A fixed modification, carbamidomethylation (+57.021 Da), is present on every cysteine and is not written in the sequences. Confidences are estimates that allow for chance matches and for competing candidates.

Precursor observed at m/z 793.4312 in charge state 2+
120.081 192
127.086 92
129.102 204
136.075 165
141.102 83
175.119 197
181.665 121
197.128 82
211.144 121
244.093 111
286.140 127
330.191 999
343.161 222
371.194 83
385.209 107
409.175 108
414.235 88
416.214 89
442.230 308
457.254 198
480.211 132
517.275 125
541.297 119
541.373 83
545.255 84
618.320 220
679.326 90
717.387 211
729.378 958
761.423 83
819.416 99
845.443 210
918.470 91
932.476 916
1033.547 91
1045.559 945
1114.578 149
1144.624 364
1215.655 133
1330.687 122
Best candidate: GVVDAVISQVTAAAER
Estimated probability: 0.99
Also possible: none close
Modified residues: none
Molecular formula: C67H116N20O24
Monoisotopic mass: 1584.8471 Da
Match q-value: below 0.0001
From protein: Inactive dihydropteroate synthase 2 (folP2, P9WNC9)
Protein positions: 188-203
Measured neutral mass: 1584.848 Da
Order not shown by the fragments: G1-V3, A12-E15
Peak assignments: 1045.559 y10, 932.476 y9, 1144.624 y11, 442.230 b5, 343.161 internal AAAE, 618.320 y6, 717.387 y7, 845.443 y8, 129.102 a2, 175.119 y1, 1215.655 y12, 286.140 internal VDA, 517.275 y5, 1330.687 y13, 541.297 b6, 385.209 internal VVDA, 416.214 internal SQVT, 414.235 a5, 371.194 b4

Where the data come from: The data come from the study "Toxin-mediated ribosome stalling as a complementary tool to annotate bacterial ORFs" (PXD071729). This one is from Mycobacterium tuberculosis H37Rv. Peptides were generated by digestion with trypsin. The data come from Orbitrap Eclipse.